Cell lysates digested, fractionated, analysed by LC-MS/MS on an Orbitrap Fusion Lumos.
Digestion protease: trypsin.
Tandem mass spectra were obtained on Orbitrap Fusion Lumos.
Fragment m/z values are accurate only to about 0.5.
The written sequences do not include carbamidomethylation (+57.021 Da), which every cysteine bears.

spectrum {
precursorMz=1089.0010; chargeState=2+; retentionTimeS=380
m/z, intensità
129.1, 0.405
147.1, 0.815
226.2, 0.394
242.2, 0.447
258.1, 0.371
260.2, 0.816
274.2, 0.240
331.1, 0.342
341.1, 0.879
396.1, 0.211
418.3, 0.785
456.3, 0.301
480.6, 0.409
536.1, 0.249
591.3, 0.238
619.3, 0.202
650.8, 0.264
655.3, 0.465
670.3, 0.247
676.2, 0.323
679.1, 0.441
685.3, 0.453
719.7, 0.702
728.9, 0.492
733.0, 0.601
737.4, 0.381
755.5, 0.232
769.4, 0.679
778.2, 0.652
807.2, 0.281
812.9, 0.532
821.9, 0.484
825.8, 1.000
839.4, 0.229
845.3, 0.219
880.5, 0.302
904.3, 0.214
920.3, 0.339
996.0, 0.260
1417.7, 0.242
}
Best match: ADPGADGEASRDDGATSSVSALK, probability 90%
Mods: none | Elemental formula: C86H141N27O39 | Calculated monoisotopic mass: 2175.9880 Da | Precursor error: -0.3 ppm | Bond coverage: 8 of 22 | Neutral mass: 2175.987 Da | Order not fixed by the main ion series: A1-D2, P3-G4, A5-D6, G7-E8, A9-V19
What each peak is: y_1 = 147.1, y_2 = 260.2, y_3 = 331.1, y_4 = 418.3, y_15++ = 733.0, y_17++ = 825.8, y_21++ = 996.0, b_4 = 341.1, b_19++ = 880.5, y_1-H2O = 129.1, y_2-H2O = 242.2, a_8 = 685.3